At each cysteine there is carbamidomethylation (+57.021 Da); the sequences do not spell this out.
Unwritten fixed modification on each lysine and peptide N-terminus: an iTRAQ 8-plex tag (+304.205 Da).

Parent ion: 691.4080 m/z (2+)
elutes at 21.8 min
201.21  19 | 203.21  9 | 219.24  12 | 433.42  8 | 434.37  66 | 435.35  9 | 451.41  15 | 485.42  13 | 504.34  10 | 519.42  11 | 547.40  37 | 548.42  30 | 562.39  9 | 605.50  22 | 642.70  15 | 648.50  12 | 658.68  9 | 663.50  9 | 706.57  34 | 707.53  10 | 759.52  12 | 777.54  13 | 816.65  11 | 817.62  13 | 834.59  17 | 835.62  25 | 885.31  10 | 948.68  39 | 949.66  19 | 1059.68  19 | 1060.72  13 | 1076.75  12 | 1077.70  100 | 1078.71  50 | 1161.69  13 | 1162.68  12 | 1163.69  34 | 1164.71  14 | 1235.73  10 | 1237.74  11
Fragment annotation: y1-H2O at 433.42 | b1 at 434.37 | b1 iso1 at 435.35 | y1 at 451.41 | a2 at 519.42 | b2 at 547.40 | y3 at 605.50 | a3 at 648.50 | y4 at 706.57 | y4 iso1 at 707.53 | b4-H2O at 759.52 | b4 at 777.54 | b5 at 834.59 | y5 at 835.62 | y6 at 948.68 | y6 iso1 at 949.66
Suggested sequence: ELETGPK
Confidence: 99%
Modified residues: only the fixed ones; Molecular formula: C47[13C]14H104N14[15N]2O19; Calculated mass: 1380.8074 Da; Mass error: -4.3 ppm; Explained intensity: 43%; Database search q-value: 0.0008; Neutral mass: 1380.801 Da; Order not shown by the fragments: none

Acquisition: Sample organism: Rattus rattus. Conditions of this sample: material: INS-1E insulinoma cells; strain: INS-1E. The sample was digested using trypsin. Spectra from LTQ Orbitrap Velos, fragmentation method CID. Fragment tolerance: 0.5 m/z.